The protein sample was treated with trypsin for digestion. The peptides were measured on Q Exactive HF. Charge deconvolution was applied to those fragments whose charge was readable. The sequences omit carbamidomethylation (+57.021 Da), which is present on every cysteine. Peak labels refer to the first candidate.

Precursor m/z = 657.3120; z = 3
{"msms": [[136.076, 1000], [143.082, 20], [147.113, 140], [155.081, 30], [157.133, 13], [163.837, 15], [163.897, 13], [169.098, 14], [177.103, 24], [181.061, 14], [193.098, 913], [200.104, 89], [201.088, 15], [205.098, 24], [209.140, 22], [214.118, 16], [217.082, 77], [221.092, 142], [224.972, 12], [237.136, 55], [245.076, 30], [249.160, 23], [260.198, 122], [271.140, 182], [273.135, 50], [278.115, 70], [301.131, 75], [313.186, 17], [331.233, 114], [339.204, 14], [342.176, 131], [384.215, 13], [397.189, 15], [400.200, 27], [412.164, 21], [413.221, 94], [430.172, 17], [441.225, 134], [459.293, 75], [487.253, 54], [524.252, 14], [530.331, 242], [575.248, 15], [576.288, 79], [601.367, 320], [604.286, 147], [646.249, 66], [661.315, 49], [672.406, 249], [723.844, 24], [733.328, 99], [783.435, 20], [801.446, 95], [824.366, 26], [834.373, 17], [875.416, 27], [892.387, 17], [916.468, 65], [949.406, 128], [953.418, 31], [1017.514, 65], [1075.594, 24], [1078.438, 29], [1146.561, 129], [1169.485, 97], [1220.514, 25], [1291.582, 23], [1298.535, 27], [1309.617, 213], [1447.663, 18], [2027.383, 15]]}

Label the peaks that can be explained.
- 147.113: y1 +K
- 260.198: y2 +I
- 331.233: y3 +A
- 459.293: y4 +Q
- 530.331: y5 +A
- 601.367: y6 +A
- 672.406: y7 +A
- 801.446: y8 +E
- 916.468: y9 +D
- 1017.514: y10 +T
- 1146.561: y11 +E
- 1309.617: y12 +Y
- 723.844: y13++ +H
- 875.416: y16++ +GFV
- 221.092: b2 +GY
- 278.115: b3 +G
- 524.252: b5 +FV
- 661.315: b6 +H
- 824.366: b7 +Y
- 953.418: b8 +E
- 1169.485: b10 +TD
- 1298.535: b11 +E
- 783.435: y8-H2O
- 193.098: a2
- 143.082: AA internal
- 177.103: GF-CO internal
- 200.104: AQ internal
- 201.088: EA internal
- 205.098: GF internal
- 209.140: VH-CO internal
- 214.118: AAA internal
- 217.082: TD internal
- 237.136: VH internal
- 245.076: DE internal
- 271.140: AAQ internal
- 273.135: HY-CO internal
- 301.131: HY internal
- 313.186: QAI internal
- 342.176: AAAQ internal
- 400.200: VHY internal
- 412.164: HYE-H2O internal
- 430.172: HYE internal
- 441.225: GFVH internal
- 136.076: imm. Y

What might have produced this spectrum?
GYGFVHYETDEAAAQAIK (confidence 99%)

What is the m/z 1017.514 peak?
At m/z 1017.514: y10, corresponding to the last 10 residues (TDEAAAQAIK), charge 1+.

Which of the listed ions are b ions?
b2, b3, b5, b6, b7, b8, b10 and b11.

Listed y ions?
y1, y2, y3, y4, y5, y6, y7, y8, y9, y10, y11, y12, y13 and y16.